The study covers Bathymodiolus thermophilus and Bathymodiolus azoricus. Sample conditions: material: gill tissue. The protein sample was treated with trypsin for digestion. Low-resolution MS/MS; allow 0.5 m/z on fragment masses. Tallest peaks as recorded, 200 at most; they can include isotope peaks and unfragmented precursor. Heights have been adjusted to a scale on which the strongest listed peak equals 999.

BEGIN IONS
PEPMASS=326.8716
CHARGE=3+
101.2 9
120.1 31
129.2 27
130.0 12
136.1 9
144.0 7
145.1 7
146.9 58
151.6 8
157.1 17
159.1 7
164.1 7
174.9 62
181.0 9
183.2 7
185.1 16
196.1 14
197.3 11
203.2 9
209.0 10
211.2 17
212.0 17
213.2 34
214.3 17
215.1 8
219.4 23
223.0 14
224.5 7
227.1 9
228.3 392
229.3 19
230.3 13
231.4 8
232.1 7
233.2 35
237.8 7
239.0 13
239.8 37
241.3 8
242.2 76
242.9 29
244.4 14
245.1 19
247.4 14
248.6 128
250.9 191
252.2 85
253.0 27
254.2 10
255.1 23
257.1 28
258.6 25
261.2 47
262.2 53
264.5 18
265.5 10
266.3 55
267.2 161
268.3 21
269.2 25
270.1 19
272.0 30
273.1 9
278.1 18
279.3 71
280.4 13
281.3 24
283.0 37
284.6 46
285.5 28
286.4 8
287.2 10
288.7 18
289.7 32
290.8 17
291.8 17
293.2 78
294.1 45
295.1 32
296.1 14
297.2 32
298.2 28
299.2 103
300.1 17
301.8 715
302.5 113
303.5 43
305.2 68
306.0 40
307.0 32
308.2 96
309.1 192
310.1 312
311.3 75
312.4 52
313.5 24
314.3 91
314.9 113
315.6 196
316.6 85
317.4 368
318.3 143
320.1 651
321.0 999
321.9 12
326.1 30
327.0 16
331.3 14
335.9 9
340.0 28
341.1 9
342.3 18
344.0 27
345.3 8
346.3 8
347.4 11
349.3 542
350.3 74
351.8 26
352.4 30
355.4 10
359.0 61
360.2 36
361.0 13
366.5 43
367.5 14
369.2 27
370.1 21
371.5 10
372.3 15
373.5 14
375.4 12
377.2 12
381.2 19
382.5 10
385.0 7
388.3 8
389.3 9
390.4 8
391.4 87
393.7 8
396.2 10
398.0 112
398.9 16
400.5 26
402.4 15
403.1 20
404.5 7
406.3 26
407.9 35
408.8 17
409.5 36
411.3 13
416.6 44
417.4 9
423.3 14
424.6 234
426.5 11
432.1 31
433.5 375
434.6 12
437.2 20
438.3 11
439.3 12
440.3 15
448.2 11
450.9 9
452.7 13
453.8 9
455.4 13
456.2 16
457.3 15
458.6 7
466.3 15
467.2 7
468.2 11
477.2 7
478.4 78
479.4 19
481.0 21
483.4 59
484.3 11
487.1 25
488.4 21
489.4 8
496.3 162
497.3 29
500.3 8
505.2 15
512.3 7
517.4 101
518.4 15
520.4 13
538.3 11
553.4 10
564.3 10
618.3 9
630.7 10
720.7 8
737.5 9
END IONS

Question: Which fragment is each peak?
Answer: 349.3: y3 +TTK, 496.3: y4 +F, 248.6: y4(2+), 433.5: y7(2+) +KQI, 483.4: b4, 321.0: prec-H2O(3+), 120.1: Imm-F, 350.3: y3 M+1, 484.3: b4 M+1, 497.3: y4 M+1

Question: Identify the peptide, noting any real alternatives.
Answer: IKQIFTTK, 99%

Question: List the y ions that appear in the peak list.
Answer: y3, y4 and y7.

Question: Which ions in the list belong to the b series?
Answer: b4.